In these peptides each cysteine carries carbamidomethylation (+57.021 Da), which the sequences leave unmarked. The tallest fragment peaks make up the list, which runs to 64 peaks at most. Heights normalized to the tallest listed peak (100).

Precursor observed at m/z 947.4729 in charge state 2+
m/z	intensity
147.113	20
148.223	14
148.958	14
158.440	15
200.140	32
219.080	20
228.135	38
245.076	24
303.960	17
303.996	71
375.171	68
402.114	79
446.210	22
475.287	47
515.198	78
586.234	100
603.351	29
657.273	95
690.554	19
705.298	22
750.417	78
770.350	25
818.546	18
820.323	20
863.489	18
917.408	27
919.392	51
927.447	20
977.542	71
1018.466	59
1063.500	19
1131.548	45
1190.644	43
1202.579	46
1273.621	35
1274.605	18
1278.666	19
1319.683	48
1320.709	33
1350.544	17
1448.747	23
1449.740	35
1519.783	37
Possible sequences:
#1 NLM[+15.9949]AEENVNIFQSLQK (99%)
Mods: oxidation on M3
Theoretical neutral mass: 1892.9302 Da
Mass error: +0.5 ppm
Share of listed intensity explained: 39%
Bond coverage: 11 of 15
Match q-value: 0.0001
From protein: Phosphodiesterase (pde6c, Q6P4P8)
Residues: 635-650
Observed mass: 1892.931 Da
Order taken from the database: N1-L2, N7-V8, S13-Q15
Explained peaks: 147.113 is y1 | 475.287 is y4 | 603.351 is y5 | 750.417 is y6 | 863.489 is y7 | 977.542 is y8 | 1190.644 is y10 | 1319.683 is y11 | 1448.747 is y12 | 1519.783 is y13 | 228.135 is b2 | 375.171 is b3 | 446.210 is b4 | 917.408 is b8 | 200.140 is a2 | 1449.740 is y12 isotope

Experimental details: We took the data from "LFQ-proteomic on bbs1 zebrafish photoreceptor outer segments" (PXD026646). This one is from Danio rerio. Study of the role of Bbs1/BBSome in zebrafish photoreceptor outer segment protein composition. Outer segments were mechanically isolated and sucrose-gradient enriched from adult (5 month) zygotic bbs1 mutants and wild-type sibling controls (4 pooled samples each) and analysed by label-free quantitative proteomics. Recorded for this sample: material: photoreceptor outer segments (retina); genotype: bbs1 knockout; time: adult, 5 months; extract: sucrose gradient enriched outer segments. Digested with trypsin. Measured on Q Exactive HF (HCD).